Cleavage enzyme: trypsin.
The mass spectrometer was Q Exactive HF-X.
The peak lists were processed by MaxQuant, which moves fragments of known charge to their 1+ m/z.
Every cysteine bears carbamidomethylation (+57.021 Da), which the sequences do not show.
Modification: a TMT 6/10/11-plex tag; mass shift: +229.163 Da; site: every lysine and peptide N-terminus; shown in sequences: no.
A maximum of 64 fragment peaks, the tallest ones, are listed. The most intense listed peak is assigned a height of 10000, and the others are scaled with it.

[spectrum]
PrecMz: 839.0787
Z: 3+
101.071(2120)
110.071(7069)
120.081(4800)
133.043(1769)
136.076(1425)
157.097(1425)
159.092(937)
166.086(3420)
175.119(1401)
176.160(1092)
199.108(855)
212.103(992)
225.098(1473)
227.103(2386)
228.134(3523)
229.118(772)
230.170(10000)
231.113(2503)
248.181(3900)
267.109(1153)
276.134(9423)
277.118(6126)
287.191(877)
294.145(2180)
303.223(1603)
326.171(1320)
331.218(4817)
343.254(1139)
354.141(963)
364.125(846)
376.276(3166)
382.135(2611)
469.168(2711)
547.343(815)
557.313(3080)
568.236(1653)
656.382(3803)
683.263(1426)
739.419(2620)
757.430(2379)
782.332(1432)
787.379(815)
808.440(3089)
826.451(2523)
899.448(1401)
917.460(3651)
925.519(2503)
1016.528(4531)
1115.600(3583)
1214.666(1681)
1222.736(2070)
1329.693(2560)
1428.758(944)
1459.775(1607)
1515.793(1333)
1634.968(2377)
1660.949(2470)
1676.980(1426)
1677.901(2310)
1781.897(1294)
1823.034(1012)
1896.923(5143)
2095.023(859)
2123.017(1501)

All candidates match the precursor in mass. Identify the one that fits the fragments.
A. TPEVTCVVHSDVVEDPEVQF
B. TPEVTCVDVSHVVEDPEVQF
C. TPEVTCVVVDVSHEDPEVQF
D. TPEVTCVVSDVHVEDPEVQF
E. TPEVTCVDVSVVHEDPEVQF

C, TPEVTCVVVDVSHEDPEVQF.

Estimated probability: 0.99
Fragment annotation:
- 101.071: imm. Q
- 110.071: imm. H
- 120.081: imm. F
- 133.043: imm. C(cam)
- 166.086: y1
- 199.108: internal-PE-28
- 225.098: internal-SH
- 227.103: internal-PE
- 228.134: internal-VQ
- 229.118: internal-EV
- 230.170: cleaved tag
- 267.109: internal-HE
- 276.134: y2-18
- 277.118: y2-17
- 294.145: y2
- 303.223: a1
- 326.171: internal-PEV
- 331.218: b1
- 354.141: internal-SHE
- 364.125: internal-HED-18
- 382.135: internal-HED
- 469.168: internal-SHED
- 557.313: b3
- 656.382: b4
- 739.419: b5-18
- 757.430: b5
- 899.448: b6-18
- 917.460: b6
- 1016.528: b7
- 1115.600: b8
- 1214.666: b9
- 1329.693: b10
- 1428.758: b11
- 1515.793: b12
- 1781.897: b14
- 1896.923: b15
- 2095.023: a17
- 2123.017: b17